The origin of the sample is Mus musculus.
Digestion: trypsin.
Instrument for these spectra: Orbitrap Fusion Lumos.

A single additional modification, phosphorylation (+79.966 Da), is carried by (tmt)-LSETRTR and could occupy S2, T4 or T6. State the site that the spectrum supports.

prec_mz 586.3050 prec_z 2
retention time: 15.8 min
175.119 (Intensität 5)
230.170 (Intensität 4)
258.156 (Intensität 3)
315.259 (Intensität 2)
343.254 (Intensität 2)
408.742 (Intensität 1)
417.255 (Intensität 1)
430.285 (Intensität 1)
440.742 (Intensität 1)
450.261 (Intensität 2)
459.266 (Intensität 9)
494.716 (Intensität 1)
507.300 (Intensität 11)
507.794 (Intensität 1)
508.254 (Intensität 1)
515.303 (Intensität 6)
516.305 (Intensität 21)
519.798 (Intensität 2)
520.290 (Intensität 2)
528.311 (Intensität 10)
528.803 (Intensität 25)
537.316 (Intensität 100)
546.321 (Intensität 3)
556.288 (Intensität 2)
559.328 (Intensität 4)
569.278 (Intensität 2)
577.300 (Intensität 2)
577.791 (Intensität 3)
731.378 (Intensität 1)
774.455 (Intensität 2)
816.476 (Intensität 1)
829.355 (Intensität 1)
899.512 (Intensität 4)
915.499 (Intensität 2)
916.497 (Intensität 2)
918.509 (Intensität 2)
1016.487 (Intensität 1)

What is seen for b5^2 at 408.742 and b5 at 816.476 fits T6 and does not fit T4. The site that agrees with b5^2 at 408.742, b3 at 559.328 and b5 at 816.476 is T6 and not S2. The site of modification is T6; the peptide is (tmt)-LSETRT(ph)R.

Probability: 0.99
Interpreted peaks:
- y1, 175.119
- intact tag, 230.170
- y2-H3PO4, 258.156
- a1, 315.259
- b1, 343.254
- b5^2, 408.742
- b2, 430.285
- b6-H3PO4^2, 450.261
- y4-H3PO4, 515.303
- parent-H3PO4^2, 537.316
- b3, 559.328
- parent-H2O^2, 577.300
- parent-NH3^2, 577.791
- y6-H3PO4, 731.378
- b5, 816.476
- y6, 829.355
- b6-H3PO4, 899.512